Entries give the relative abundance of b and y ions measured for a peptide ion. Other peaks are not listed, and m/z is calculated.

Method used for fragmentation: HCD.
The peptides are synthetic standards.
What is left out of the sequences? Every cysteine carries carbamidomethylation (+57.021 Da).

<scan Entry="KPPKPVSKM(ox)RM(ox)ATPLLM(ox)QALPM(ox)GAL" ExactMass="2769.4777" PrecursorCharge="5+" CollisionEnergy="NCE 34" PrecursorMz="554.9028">
<x>132.1019 203.1390 226.1550 260.1605 323.2078 324.2156 389.2340 451.3027 495.6074 504.2487 527.9583 565.6530 603.3477 617.3327 652.3595 692.3836 695.0457 718.7247 742.9074 847.9758 904.5179 978.0356</x>
<rel_int>100 15 27 7 12 4 9 4 15 42 15 72 73 14 56 7 33 28 18 51 33 17</rel_int>
<ion>"y1" "y2" "b2" "y3" "b3" "b6^2" "b10^3" "b4" "b13^3" "y5" "b14^3" "b15^3" "b16^3" "y6" "b17^3" "b12^2" "b18^3" "b19^3" "b13^2" "b15^2" "b16^2" "b17^2"</ion>
</scan>

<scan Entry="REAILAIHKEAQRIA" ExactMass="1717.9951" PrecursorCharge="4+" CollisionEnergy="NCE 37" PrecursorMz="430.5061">
<x>203.1390 286.1510 292.1818 318.1823 355.8770 357.1881 359.2401 379.5560 408.2403 417.2507 470.2722 476.7698 487.2987 506.2951 516.8193 533.3118 558.3358 568.8304 583.3562 616.8591 625.3724 654.3933 687.3784 767.4774 815.4734 815.4810 952.5323 1065.6163 1136.6534</x>
<rel_int>1 29 1 2 1 100 6 1 9 1 74 61 7 1 1 7 20 11 12 1 5 6 37 1 39 39 9 1 1</rel_int>
<ion>"y2" "b2" "b5^2" "y8^3" "y9^3" "b3" "y3" "y10^3" "y7^2" "y11^3" "b4" "y8^2" "y4" "b13^3" "b9^2" "y9^2" "y5" "y10^2" "b5" "b11^2" "y11^2" "b6" "y6" "b7" "y7" "b14^2" "y8" "y9" "y10"</ion>
</scan>

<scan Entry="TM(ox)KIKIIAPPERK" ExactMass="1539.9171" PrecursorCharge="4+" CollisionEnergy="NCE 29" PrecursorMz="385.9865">
<x>147.1128 152.1106 249.0903 265.1583 270.8326 282.1823 303.2139 305.8614 308.5273 309.6858 313.6847 338.2123 349.2032 351.2256 366.2278 377.1853 388.9203 405.7452 422.7699 431.6186 432.2565 458.2884 462.2873 465.6111 480.6304 490.2694 506.8148 526.3348 529.3093 582.8768 618.3643 619.8625 626.3621 697.3992 731.4484 810.4832 915.5696 923.5673</x>
<rel_int>3 10 10 6 1 1 8 1 3 4 100 1 21 3 8 5 1 9 10 9 20 39 5 1 6 7 1 2 97 2 2 1 32 10 2 2 1 1</rel_int>
<ion>"y1" "y2^2" "b2" "y4^2" "y7^3" "b7^3" "y2" "b8^3" "y8^3" "b5^2" "y5^2" "b9^3" "y6^2" "y9^3" "b6^2" "b3" "y10^3" "y7^2" "b7^2" "y11^3" "y3" "b8^2" "y8^2" "b12^3" "y12^3" "b4" "b9^2" "y9^2" "y4" "y10^2" "b5" "b11^2" "y5" "y6" "b6" "y7" "b8" "y8"</ion>
</scan>

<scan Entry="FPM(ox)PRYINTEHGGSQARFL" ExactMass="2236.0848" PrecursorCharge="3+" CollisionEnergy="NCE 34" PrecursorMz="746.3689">
<x>132.1019 245.1284 486.7541 506.3085 518.2577 721.3992 778.4206 835.4421 921.4651 923.4714 972.5010 1101.5436 1202.5913 1265.5983</x>
<rel_int>4 5 45 5 5 6 23 100 4 11 28 5 14 8</rel_int>
<ion>"y1" "b2" "y9^2" "y4" "b8^2" "y6" "y7" "y8" "b7" "y16^2" "y9" "y10" "y11" "b10"</ion>
</scan>

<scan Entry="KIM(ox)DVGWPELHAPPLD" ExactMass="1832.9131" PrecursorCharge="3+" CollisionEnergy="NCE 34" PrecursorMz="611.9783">
<x>134.0448 195.1145 242.1863 247.1288 344.1816 389.2217 423.7126 441.2344 446.2322 494.7585 504.2487 512.2715 536.7603 593.3022 603.3171 649.3304 660.3385 661.8317 665.8431 697.3503 745.8766 762.4145 846.4178 850.9451 891.4570 988.5098 1072.5132 1185.5973</x>
<rel_int>73 4 7 12 15 6 11 50 1 14 6 5 1 3 11 2 33 42 3 100 22 4 23 2 3 11 3 4</rel_int>
<ion>"y1" "b3^2" "b2" "y2" "y3" "b3" "b7^2" "y4" "y8^2" "y9^2" "b4" "y5" "b9^2" "b10^2" "b5" "y6" "b6" "b11^2" "y12^2" "b12^2" "b13^2" "y7" "b7" "b15^2" "y8" "y9" "b9" "b10"</ion>
</scan>

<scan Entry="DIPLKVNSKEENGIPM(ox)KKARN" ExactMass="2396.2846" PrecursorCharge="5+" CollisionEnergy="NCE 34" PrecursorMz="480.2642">
<x>133.0608 229.1183 244.6506 255.1463 284.1787 287.4972 289.1619 308.6981 325.1919 344.1991 360.1990 375.5485 382.2134 382.2158 390.7343 430.7422 487.2842 488.2939 510.9401 513.2789 515.7949 539.9507 572.8164 577.9651 610.9879 616.3889 637.3377 637.3399 653.6862 691.3809 701.8590 763.4243 809.4225 860.4771</x>
<rel_int>52 32 2 1 1 1 1 4 3 2 16 2 6 6 4 100 2 20 2 8 9 3 7 5 9 12 6 6 16 8 10 3 4 18</rel_int>
<ion>"y1" "b2" "y4^2" "y6^3" "b5^2" "y7^3" "y2" "y5^2" "y8^3" "y9^3" "y3" "b10^3" "y10^3" "y6^2" "b7^2" "y7^2" "y8^2" "y4" "y13^3" "b14^3" "y9^2" "y14^3" "y10^2" "y15^3" "y16^3" "y5" "y11^2" "b17^3" "y17^3" "y18^3" "y12^2" "y6" "y14^2" "y7"</ion>
</scan>

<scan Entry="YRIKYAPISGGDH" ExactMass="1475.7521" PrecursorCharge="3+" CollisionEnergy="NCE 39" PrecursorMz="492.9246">
<x>156.0768 236.5930 271.1037 281.1790 320.1717 328.1252 341.6614 362.7107 385.1466 398.2292 433.2558 446.7556 472.1786 503.2976 561.3508 585.2627 682.3155 724.4141 753.3526 795.4512</x>
<rel_int>100 1 20 1 21 14 13 9 29 11 20 5 90 1 21 19 11 8 1 13</rel_int>
<ion>"y1" "y5^2" "y2" "b4^2" "b2" "y3" "y7^2" "b5^2" "y4" "b6^2" "b3" "b7^2" "y5" "b8^2" "b4" "y6" "y7" "b5" "y8" "b6"</ion>
</scan>

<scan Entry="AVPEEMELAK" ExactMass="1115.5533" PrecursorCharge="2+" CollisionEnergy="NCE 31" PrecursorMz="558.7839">
<x>147.1128 171.1128 218.1499 331.2340 460.2766 473.7311 591.3171 720.3597 849.4022 946.4550</x>
<rel_int>5 6 4 3 2 100 4 20 20 24</rel_int>
<ion>"y1" "b2" "y2" "y3" "y4" "y8^2" "y5" "y6" "y7" "y8"</ion>
</scan>

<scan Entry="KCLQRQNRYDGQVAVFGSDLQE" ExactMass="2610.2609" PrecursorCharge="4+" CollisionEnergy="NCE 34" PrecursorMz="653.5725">
<x>148.0604 276.1190 516.5880 549.6108 573.2899 606.3127 681.8384 710.3491 774.3784 823.9127 859.4312 908.9654 982.4996 1011.0103 1112.0398</x>
<rel_int>81 12 15 17 44 11 35 6 34 32 100 81 16 10 46</rel_int>
<ion>"y1" "y2" "b12^3" "b13^3" "b14^3" "b15^3" "b10^2" "b11^2" "b12^2" "b13^2" "b14^2" "b15^2" "b16^2" "b17^2" "b19^2"</ion>
</scan>

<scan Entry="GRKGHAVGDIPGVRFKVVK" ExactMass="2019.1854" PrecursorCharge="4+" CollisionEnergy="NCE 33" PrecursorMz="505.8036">
<x>147.1128 173.1284 214.1299 246.1812 268.6562 304.1748 345.2496 353.7090 382.2197 399.2463 439.7332 467.6005 496.2752 515.3320 536.3052 544.8016 559.3216 571.8740 573.3123 592.3444 607.3423 625.3672 657.8983 700.8971 707.4324 742.9510 838.4788 878.4591 888.0130 991.5432 1029.6567</x>
<rel_int>100 3 3 21 53 84 4 69 5 3 71 5 45 40 22 3 8 40 6 15 14 12 58 5 30 14 21 18 4 6 16</rel_int>
<ion>"y1" "y3^2" "b2" "y2" "b5^2" "b6^2" "y3" "b7^2" "b8^2" "b4" "b9^2" "b14^3" "b10^2" "y9^2" "b5" "b11^2" "b16^3" "y10^2" "b12^2" "b17^3" "b6" "b18^3" "y12^2" "b14^2" "y13^2" "y14^2" "b16^2" "b9" "b17^2" "b10" "y9"</ion>
</scan>

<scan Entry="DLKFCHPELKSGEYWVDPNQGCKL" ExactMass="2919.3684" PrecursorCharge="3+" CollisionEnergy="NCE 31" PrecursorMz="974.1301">
<x>229.1183 260.1969 357.2133 420.2275 477.2490 504.2816 514.2369 605.3076 634.8264 664.3123 678.3425 719.3505 771.3745 801.3712 816.4033 852.9061 890.9198 898.4240 931.4302 945.9458 995.4800 1027.4666 1030.4987 1052.9935 1060.5095 1129.0389 1140.5507 1158.5414 1216.5779 1282.5885</x>
<rel_int>4 13 3 5 11 12 4 6 5 8 6 3 13 29 100 17 4 6 28 17 18 4 18 23 14 4 10 4 9 5</rel_int>
<ion>"b2" "y2" "b3" "y3" "y4" "b4" "b8^2" "y5" "b10^2" "b5" "b11^2" "y6" "b13^2" "b6" "y7" "b14^2" "y15^2" "b7" "y8" "b15^2" "b16^2" "b8" "y9" "b17^2" "y18^2" "y19^2" "b9" "b19^2" "y10" "y21^2"</ion>
</scan>

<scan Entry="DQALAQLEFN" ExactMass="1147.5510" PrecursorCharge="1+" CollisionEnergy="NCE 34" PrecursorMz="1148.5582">
<x>133.0608 244.0928 280.1292 315.1299 409.1718 428.2140 499.2511 522.2559 627.3097 650.3144 721.3515 740.3937 869.4363 1016.5048</x>
<rel_int>7 46 10 100 2 35 25 2 10 2 1 9 2 1</rel_int>
<ion>"y1" "b2" "y2" "b3" "y3" "b4" "b5" "y4" "b6" "y5" "y6" "b7" "b8" "b9"</ion>
</scan>